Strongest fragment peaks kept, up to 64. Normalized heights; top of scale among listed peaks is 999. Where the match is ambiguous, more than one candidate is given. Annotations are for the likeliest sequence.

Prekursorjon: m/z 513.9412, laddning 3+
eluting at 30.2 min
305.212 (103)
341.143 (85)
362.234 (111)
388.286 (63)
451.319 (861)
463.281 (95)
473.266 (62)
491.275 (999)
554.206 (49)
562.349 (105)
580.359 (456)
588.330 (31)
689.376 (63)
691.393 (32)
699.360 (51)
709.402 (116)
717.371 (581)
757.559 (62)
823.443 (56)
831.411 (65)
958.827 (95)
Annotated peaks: 451.319 [y1 +K[TMTpro]]; 580.359 [y2 +E]; 709.402 [y3 +E]; 823.443 [y4 +N]; 362.234 [b1 +[TMTpro]-G]; 491.275 [b2 +E]; 588.330 [b3 +P]; 717.371 [b4 +E]; 831.411 [b5 +N]; 562.349 [y2-H2O]; 691.393 [y3-H2O]; 473.266 [b2-H2O]; 699.360 [b4-H2O]; 463.281 [a2]; 689.376 [a4]; 341.143 [int(PEN)]; 305.212 [cleaved tag]
Ranked matches:
1) [TMTpro]-GEPENEEK[TMTpro] - 0.99
Calculated mass: 1538.8073 Da | Precursor error: -3.6 ppm | Bonds covered: 7 of 7 | Protein match: Heterochromatin protein 1-binding protein 3 (HP1BP3, Q5SSJ5) | Organism: Homo sapiens | Measured neutral mass: 1538.802 Da | Order not shown by the fragments: none

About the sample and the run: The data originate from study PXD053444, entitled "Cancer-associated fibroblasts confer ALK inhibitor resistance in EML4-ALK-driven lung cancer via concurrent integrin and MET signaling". The material is from Homo sapiens. Urea lysis, reduction/alkylation, Lys-C digestion, TMTpro 16-plex labelling, pooling, high-pH reversed-phase fractionation into 24 concatenated fractions; nanoLC C18 120-min gradient, Q Exactive HF-X, top-20 DDA. Experimental condition: run type: fraction series; extract: whole proteome (no phospho-enrichment); tmt channels: vehicle (DMSO) or ALK inhibitor (AL1), monoculture or coculture with fibroblasts, 4 replicates each; fraction: 19.